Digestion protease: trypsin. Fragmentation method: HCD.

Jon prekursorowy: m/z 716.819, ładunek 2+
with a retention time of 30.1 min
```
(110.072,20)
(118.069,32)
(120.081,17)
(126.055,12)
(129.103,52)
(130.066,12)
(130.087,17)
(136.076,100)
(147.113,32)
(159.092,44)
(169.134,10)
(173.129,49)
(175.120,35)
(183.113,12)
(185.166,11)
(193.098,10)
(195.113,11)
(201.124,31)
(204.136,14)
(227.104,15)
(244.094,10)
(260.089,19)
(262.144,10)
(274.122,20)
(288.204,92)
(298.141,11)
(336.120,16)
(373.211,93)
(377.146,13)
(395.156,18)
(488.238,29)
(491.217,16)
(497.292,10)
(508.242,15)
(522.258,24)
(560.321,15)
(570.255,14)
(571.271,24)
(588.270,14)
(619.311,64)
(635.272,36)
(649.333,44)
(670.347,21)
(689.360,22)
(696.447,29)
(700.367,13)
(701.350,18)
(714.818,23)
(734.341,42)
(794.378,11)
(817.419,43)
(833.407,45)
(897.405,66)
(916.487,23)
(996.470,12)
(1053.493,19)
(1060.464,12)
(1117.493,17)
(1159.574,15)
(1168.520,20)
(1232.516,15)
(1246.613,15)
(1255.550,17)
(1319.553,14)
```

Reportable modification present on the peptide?
Yes, record oxidation on M8.

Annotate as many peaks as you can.
147.113 -> y1; 373.211 -> y3; 488.238 -> y4; 635.272 -> y5; 734.341 -> y6; 897.405 -> y7; 1060.464 -> y8; 1117.493 -> y9; 1232.516 -> y10; 1319.553 -> y11; 201.124 -> b2; 129.103 -> y1-H2O; 130.087 -> y1-NH3; 571.271 -> y5-CH4SO; 670.347 -> y6-CH4SO; 833.407 -> y7-CH4SO; 996.470 -> y8-CH4SO; 1053.493 -> y9-CH4SO; 1168.520 -> y10-CH4SO; 1255.550 -> y11-CH4SO; 183.113 -> b2-H2O; 298.141 -> b3-H2O; 173.129 -> a2; 260.089 -> int. SDG; 336.120 -> int. DGY; 136.076 -> imm(Y)

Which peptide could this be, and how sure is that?
LSDGYYVM(ox)DPEK
Est. probability: 99%

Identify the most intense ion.
Peak at m/z 136.076, assigned imm(Y): the immonium ion of tyrosine.

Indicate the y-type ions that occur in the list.
y1, y3, y4, y5, y6, y7, y8, y9, y10 and y11.

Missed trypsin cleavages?
Missed cleavages: none.

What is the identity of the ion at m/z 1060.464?
Ion y8 is the peak at m/z 1060.464: the last 8 residues (YYVMDPEK), charge 1+.